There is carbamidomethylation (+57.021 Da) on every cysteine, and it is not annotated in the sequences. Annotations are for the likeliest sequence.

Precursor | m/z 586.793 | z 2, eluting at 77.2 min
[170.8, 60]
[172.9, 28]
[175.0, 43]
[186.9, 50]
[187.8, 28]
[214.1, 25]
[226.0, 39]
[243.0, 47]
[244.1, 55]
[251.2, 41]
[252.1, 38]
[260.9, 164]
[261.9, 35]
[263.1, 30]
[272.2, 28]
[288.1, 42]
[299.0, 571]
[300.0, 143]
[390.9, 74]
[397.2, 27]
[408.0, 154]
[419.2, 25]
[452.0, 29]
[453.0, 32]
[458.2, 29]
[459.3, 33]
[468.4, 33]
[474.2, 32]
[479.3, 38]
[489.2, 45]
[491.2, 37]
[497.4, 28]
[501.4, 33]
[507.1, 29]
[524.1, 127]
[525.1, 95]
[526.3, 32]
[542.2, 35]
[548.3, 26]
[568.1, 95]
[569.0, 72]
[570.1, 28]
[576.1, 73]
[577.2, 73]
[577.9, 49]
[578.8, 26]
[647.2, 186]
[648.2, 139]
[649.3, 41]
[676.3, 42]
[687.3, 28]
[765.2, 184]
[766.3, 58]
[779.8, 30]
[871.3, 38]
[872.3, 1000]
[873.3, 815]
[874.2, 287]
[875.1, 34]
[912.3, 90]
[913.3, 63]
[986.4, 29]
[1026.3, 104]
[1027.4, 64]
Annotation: 186.9 = b2, 243.0 = y2-H2O, 260.9 = y2, 408.0 = y3, 765.2 = b8, 766.3 = b8 isotope, 871.3 = y8, 912.3 = b9, 913.3 = b9 isotope, 1026.3 = b10, 1027.4 = b10 isotope
Proposed peptide: SVDALHAAFNQ (good)
Formula: C51H77N15O17; Theoretical neutral mass: 1171.5622 Da; Share of listed intensity explained: 17%; Bonds covered: 5 of 10; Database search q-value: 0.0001; Organism: Escherichia coli; Observed mass: 1171.571 Da; Order not fixed by the main ion series: S1-V2, A4-A8

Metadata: This one is from Escherichia coli. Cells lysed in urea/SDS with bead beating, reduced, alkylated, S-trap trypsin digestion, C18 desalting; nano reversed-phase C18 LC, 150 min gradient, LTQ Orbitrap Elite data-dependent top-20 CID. Conditions of this sample: material: cells. Proteins were digested with trypsin. Acquired on LTQ Orbitrap Elite with CID. Low-resolution MS/MS; allow 0.5 m/z on fragment masses.